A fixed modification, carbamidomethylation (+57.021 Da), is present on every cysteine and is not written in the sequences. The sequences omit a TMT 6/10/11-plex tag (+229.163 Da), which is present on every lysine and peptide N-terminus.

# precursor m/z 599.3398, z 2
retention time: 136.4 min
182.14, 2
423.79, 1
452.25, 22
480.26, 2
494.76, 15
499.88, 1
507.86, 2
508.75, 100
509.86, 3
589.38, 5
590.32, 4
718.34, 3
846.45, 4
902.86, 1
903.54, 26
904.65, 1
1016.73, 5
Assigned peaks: {"y1": 182.14, "y4": 480.26, "b3": 589.38, "b4": 718.34, "b5": 846.45, "b6": 903.54, "b7": 1016.73, "b6 iso1": 904.65}
Leading candidate: FLVEQGIY (prob. 99%)
Molecular formula: C55[13C]4H89N10[15N]O15
Calculated mass: 1196.6644 Da
Mass error: +0.5 ppm
Explained intensity: 25%
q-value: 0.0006
Cleavage: one end was not made by the enzyme

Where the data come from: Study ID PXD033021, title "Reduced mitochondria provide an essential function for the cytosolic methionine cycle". Sample: Paratrimastix pyriformis. For digestion, trypsin was used. MS2 spectra: CID, acquired on Orbitrap Fusion. Fragment tolerance: 0.5 m/z.